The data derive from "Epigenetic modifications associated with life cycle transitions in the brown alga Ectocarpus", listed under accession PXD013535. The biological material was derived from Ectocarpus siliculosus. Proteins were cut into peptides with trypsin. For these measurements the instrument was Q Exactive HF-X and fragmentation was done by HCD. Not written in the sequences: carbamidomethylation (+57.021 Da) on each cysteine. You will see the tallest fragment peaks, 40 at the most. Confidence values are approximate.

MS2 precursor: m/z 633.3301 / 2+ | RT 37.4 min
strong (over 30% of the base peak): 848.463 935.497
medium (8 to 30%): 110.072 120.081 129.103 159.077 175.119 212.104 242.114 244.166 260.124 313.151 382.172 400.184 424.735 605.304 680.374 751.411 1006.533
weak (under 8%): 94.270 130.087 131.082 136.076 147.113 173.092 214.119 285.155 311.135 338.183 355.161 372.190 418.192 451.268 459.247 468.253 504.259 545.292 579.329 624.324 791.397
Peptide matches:
1. TGTASPATQLYR	0.99
PTMs: none
Chemical formula: C54H88N16O19
Theoretical neutral mass: 1264.6412 Da
Precursor error: +3.5 ppm
Explained intensity: 73%
Cleavages seen: 10 of 11
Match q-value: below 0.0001
Protein: NADH dehydrogenase (Ubiquinone) (NDA, D7FPR2)
Species: Ectocarpus siliculosus
Precursor neutral mass: 1264.646 Da
Identified fragments: a2 131.08 | imm. Y 136.08 | b2 159.08 | int. TA 173.09 | y1 175.12 | b3-H2O 242.11 | b3 260.12 | b4-H2O 313.15 | y2 338.18 | b5-H2O 400.18 | b5 418.19 | y7++ 424.74 | y3 451.27 | y8-H2O++ 459.25 | y8++ 468.25 | y10-H2O++ 545.29 | y4 579.33 | prec-H2O++ 624.32 | y5 680.37 | y6 751.41 | y7 848.46 | y8 935.50 | y9 1006.53